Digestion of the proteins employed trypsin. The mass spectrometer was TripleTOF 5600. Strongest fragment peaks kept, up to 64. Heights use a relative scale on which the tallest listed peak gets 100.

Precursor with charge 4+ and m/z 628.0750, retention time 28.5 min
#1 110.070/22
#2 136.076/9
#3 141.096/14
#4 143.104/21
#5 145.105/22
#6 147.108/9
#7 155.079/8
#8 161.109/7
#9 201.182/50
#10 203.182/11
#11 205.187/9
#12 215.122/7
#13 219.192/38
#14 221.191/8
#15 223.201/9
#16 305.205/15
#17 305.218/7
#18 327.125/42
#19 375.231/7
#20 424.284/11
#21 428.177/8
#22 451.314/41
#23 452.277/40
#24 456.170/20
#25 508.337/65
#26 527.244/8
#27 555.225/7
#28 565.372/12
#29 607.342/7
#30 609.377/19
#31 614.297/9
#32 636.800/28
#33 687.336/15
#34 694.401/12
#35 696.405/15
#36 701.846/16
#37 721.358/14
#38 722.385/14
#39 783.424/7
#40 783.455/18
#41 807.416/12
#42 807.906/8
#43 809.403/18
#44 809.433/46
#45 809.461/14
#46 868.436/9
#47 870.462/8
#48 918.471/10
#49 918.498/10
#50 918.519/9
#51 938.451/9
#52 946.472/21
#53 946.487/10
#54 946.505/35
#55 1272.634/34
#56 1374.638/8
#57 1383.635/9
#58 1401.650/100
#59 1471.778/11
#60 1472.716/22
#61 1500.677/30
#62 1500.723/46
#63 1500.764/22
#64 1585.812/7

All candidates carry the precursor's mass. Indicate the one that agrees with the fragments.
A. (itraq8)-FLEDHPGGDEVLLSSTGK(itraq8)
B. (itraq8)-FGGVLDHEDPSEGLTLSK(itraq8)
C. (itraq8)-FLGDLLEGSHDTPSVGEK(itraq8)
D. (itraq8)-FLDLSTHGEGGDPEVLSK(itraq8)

Final answer: A, (itraq8)-FLEDHPGGDEVLLSSTGK(itraq8). Per candidate, the matched b and y ions number 16 for A, 2 for B, 3 for C and 3 for D.

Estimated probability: 99%
Fragment ions:
451.314	y1+
508.337	y2+
609.377	y3+
305.205	y3++
696.405	y4+
783.455	y5+
452.277	b1+
565.372	b2+
694.401	b3+
809.433	b4+
946.487	b5+
1272.634	b9+
636.800	b9++
1401.650	b10+
1500.723	b11+
807.416	b12++
1383.635	b10-H2O+
424.284	a1+
918.498	a5+
1472.716	a11+
155.079	int PG
327.125	int PGGD
456.170	int PGGDE
110.070	imm. H
807.906	b12++ 13C